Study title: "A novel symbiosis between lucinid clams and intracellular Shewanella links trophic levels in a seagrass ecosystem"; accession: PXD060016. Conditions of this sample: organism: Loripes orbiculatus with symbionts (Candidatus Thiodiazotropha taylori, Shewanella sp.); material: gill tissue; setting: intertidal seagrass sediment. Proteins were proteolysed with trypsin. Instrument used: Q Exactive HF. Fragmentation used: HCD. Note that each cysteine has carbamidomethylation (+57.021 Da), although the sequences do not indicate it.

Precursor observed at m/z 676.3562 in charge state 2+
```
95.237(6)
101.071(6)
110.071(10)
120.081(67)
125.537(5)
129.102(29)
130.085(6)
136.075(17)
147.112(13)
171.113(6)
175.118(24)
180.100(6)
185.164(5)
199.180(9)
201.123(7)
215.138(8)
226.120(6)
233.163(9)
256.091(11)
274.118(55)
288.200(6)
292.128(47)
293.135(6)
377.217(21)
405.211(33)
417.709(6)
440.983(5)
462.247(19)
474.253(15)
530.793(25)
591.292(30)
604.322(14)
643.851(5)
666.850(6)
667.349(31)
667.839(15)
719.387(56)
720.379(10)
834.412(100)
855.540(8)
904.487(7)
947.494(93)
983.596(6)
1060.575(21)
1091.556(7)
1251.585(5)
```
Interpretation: GSFLIDKEGMVR
Chance of being right: 99%
Modified residues: none
Formula: C59H98N16O18S
Calculated mass: 1350.6966 Da
Bonds covered: 9 of 11
Precursor neutral mass: 1350.698 Da
Order taken from the database: G1-S2, M10-V11
Peaks accounted for:
- 120.081: immonium F
- 175.118: y(1)+
- 274.118: b(3)-H2O+
- 292.128: b(3)+
- 377.217: a(4)+
- 405.211: b(4)+
- 417.709: y(7)++
- 462.247: y(4)+
- 474.253: b(9)++
- 530.793: y(9)++
- 591.292: y(5)+
- 604.322: y(10)++
- 667.349: prec-H2O++
- 667.839: prec-NH3++
- 719.387: y(6)+
- 834.412: y(7)+
- 947.494: b(9)+
- 1060.575: y(9)+